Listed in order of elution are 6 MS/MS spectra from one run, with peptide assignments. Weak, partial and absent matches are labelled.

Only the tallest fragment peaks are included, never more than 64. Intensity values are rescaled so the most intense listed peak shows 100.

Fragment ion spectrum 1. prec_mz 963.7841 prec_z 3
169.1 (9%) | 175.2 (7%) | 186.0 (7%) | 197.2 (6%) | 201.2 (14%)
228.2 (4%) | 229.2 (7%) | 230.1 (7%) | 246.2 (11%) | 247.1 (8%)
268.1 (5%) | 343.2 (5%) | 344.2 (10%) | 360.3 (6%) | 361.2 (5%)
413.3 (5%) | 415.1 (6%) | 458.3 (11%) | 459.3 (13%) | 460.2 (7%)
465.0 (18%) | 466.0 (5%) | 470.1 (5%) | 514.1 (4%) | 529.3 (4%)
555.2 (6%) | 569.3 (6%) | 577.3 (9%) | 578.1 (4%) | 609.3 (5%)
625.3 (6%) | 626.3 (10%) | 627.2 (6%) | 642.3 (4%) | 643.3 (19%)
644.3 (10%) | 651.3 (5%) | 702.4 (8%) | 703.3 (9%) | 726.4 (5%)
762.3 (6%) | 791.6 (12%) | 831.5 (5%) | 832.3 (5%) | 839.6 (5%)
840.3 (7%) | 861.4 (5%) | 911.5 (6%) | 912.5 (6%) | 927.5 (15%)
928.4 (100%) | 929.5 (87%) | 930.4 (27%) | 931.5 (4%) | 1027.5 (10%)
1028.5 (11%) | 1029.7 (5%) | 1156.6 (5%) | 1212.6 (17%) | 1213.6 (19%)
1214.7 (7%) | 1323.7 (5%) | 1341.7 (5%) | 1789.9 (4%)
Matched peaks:
- y1, 175.2
- a2, 201.2
- y2-H2O, 228.2
- y2, 246.2
- y3, 360.3
- b4, 458.3
- y4, 459.3
- b5-NH3, 555.2
- b6-H2O, 625.3
- b6-NH3, 626.3
- b6, 643.3
- b6 13C, 644.3
- y6, 703.3
- y7, 832.3
- y8-H2O, 911.5
- y8, 929.5
- y8 13C, 930.4
- y9, 1028.5
- y10, 1156.6
- y11, 1213.6
- y11 13C, 1214.7
- y12-H2O, 1323.7
- y12, 1341.7
- y16, 1789.9
Likeliest peptide: DINDNAPVFNPSTYQGQVPEN(deam)EVNAR
Estimated confidence: toss-up
Could also be: DINDNAPVFNPSTYQGQVPENEVN(deam)AR (long shot); DINDNAPVFNPSTYQGQ(deam)VPENEVNAR (long shot)
The fragments leave the site open.

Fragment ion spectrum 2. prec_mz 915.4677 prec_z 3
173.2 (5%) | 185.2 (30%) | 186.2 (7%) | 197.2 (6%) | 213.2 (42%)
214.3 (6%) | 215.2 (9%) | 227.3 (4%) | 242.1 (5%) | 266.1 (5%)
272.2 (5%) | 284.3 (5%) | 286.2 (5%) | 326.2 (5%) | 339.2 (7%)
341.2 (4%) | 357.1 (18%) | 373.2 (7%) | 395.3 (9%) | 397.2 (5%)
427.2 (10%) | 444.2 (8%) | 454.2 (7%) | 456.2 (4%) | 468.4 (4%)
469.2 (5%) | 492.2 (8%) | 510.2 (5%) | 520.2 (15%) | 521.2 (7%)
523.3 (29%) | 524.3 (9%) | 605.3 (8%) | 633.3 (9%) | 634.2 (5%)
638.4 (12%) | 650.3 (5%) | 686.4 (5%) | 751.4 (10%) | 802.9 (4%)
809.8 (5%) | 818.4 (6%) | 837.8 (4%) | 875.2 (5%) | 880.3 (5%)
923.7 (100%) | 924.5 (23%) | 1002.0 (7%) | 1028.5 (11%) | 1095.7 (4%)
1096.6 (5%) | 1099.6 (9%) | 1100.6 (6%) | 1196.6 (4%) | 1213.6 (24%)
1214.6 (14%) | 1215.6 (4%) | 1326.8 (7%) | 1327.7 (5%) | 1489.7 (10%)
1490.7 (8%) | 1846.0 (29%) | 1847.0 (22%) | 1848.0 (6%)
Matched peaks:
- a2, 185.2
- b2, 213.2
- y2-NH3, 286.2
- b3, 326.2
- b4, 427.2
- y4, 523.3
- y4 13C, 524.3
- y5, 638.4
- y6, 751.4
- y13++, 802.9
- y15++, 875.2
- y16++, 923.7
- y8, 1028.5
- y9, 1099.6
- y9 13C, 1100.6
- y10-NH3, 1196.6
- y10, 1213.6
- y10 13C, 1214.6
- y11, 1326.8
- y11 13C, 1327.7
- y12, 1489.7
- y12 13C, 1490.7
- y16, 1846.0
- y16 13C, 1847.0
Likeliest peptide: VLLTSIDGVPGSDYINANYIDGYRK with an M+1 precursor
Estimated confidence: toss-up
Could also be: VLLTSIDGVPGSDYIN(deam)ANYIDGYRK (long shot)
The extra dalton could be deamidation or an isotope peak.

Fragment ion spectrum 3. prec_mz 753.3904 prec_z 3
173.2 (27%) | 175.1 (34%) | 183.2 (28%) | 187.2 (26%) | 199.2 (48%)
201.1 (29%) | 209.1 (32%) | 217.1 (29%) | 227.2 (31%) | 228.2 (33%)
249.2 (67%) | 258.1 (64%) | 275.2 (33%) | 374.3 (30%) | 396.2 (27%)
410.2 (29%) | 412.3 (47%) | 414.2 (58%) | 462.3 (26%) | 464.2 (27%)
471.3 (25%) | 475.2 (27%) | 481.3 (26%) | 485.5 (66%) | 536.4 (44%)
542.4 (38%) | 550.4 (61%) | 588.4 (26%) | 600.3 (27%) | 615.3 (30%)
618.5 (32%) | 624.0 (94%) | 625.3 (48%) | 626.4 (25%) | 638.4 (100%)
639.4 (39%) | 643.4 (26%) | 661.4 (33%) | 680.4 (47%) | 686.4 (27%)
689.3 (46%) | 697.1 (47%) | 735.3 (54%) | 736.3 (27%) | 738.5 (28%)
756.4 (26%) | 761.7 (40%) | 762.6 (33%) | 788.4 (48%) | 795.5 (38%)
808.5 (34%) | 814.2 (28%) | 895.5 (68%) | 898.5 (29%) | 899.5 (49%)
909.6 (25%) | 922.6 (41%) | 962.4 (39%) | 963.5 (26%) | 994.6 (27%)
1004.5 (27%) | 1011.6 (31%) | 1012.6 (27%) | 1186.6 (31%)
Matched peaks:
- a2, 249.2
- y2, 275.2
- y3, 374.3
- b3-H2O, 396.2
- b3, 414.2
- y4, 475.2
- b9++, 550.4
- y5, 588.4
- b10++, 624.0
- y16+++, 661.4
- b11++, 680.4
- y6, 735.3
- y6 13C, 736.3
- y7, 898.5
- y15++, 922.6
- b8, 962.4
- b8 13C, 963.5
- y8-NH3, 994.6
- y8, 1011.6
Likeliest peptide: YIHAFESNHFIYFLTVQK with an M+1 precursor
Estimated confidence: near certain
Could also be: none
Elemental formula: C110H153N25O27
Residues the ladder does not order: Y1-I2, A4-N8, Q17-K18

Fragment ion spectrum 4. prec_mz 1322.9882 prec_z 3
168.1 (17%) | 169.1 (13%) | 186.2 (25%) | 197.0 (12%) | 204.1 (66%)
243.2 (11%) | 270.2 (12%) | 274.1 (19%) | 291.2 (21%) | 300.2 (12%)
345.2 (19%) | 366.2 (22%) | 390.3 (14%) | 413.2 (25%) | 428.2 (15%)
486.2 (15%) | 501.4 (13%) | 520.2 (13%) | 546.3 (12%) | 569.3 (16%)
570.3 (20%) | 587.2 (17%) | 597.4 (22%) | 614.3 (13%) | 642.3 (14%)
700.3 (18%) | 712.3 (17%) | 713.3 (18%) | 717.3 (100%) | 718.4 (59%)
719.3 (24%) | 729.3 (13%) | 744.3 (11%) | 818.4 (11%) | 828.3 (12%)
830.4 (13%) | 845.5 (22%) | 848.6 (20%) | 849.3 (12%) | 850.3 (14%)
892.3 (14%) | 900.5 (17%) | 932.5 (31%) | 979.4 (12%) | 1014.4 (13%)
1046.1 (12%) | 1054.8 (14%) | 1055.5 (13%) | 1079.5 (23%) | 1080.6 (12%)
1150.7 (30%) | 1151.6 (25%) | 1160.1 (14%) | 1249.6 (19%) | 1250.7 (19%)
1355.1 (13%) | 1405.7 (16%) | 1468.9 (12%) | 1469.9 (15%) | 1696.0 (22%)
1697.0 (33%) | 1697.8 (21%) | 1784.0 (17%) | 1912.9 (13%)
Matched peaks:
- y2-H2O, 186.2
- y2, 204.1
- b3-H2O, 270.2
- y3-NH3, 274.1
- y3, 291.2
- b4, 345.2
- y4, 390.3
- y5-H2O, 501.4
- b6-H2O, 569.3
- b6-NH3, 570.3
- b6, 587.2
- b7-H2O or y7-NH3, 700.3
- y7, 717.3
- y8, 845.5
- y16++, 848.6
- y9, 932.5
- y28+++, 979.4
- b10-NH3, 1014.4
- y20++, 1054.8
- y10, 1079.5
- y10 13C, 1080.6
- y11, 1150.7
- y11 13C, 1151.6
- y12, 1249.6
- y26++, 1355.1
- y14, 1469.9
Likeliest peptide: SSIGQNMVTIVQSNGNLDPVESPEGYVAFSKPTEVSGK with an M+1 precursor
Estimated confidence: toss-up
Could also be: SSIGQNMVTIVQSN(deam)GNLDPVESPEGYVAFSKPTEVSGK (long shot); SSIGQNMVTIVQSNGN(deam)LDPVESPEGYVAFSKPTEVSGK (long shot)

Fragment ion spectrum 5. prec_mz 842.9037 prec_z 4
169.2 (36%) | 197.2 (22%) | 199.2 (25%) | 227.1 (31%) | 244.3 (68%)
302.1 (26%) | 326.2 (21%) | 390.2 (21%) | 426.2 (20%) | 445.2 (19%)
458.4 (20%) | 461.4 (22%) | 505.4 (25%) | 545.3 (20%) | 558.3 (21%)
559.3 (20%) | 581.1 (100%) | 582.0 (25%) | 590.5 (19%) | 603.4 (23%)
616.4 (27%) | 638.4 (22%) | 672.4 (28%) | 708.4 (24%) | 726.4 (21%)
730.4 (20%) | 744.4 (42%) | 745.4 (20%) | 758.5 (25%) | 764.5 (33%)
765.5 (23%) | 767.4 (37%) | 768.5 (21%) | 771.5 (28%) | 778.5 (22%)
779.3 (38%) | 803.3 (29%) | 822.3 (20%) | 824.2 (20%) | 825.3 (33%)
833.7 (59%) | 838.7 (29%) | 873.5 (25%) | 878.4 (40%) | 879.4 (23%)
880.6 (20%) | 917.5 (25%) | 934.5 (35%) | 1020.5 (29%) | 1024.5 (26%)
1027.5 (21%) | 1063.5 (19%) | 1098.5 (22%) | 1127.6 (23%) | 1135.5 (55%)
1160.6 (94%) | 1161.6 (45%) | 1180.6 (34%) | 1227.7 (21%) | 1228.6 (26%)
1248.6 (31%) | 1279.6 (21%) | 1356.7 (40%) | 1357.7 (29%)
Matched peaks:
- b4++ or y2-NH3, 227.1
- y2, 244.3
- y3-NH3 or b6++, 326.2
- y5, 558.3
- y10++, 581.1
- y6, 672.4
- b7, 708.4
- y7, 771.5
- b8, 779.3
- b9, 878.4
- b9 13C, 879.4
- y8-NH3, 917.5
- y8, 934.5
- y9, 1063.5
- y10, 1160.6
- y10 13C, 1161.6
- y12, 1356.7
- y12 13C, 1357.7
Likeliest peptide: YSSDPTGAVTEDNIDDAFLPVPEYVNQSVPK with an M+1 precursor
Estimated confidence: very likely
Could also be: none
Elemental formula: C149H223N35O54
Residues the ladder does not order: Y1-G7, T10-L19, P20-V21, Q27-V29, P30-K31

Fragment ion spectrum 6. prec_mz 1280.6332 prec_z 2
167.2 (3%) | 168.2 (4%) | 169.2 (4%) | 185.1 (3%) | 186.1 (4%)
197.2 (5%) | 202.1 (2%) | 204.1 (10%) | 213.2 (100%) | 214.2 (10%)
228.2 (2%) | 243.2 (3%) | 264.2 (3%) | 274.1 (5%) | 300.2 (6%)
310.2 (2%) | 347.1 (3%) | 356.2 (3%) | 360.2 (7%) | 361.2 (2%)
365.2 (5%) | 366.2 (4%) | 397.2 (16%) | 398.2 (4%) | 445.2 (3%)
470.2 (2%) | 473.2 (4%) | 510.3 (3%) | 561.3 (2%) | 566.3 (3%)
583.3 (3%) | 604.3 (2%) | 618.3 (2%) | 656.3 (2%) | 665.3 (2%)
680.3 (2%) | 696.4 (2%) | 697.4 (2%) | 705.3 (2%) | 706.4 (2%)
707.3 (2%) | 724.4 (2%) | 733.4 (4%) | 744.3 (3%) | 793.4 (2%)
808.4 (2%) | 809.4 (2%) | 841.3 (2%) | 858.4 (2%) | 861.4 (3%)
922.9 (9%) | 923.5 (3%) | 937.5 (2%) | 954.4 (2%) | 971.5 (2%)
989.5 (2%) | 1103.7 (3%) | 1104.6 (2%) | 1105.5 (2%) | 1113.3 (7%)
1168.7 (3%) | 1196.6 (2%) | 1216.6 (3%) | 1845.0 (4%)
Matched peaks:
- b2-NH3, 185.1
- b2, 202.1
- y2, 213.2
- y3, 300.2
- b3-H2O, 347.1
- b3, 365.2
- y4, 397.2
- y4 13C, 398.2
- b4-NH3, 445.2
- y5, 510.3
- b5, 561.3
- a6, 696.4
- b6-H2O, 706.4
- b6, 724.4
- a7, 809.4
Likeliest peptide: NSYPVYLMEQQNLNLNQIPSPP with an M+1 precursor
Estimated confidence: very likely
Could also be: none
Elemental formula: C114H175N29O36S
Residues the ladder does not order: N1-S2, P4-V5, L7-Q17

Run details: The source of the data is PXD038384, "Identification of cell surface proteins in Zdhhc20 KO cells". The analysed material came from Mus musculus. Recorded for this sample: material: pancreatic cancer cells; genotype: wild type (parental); extract: cell surface biotinylation enrichment. Digestion protease: trypsin. Mass spectrometer: Orbitrap Fusion Lumos. Fragmentation method: HCD. Expect fragment mass errors of up to 0.5 m/z.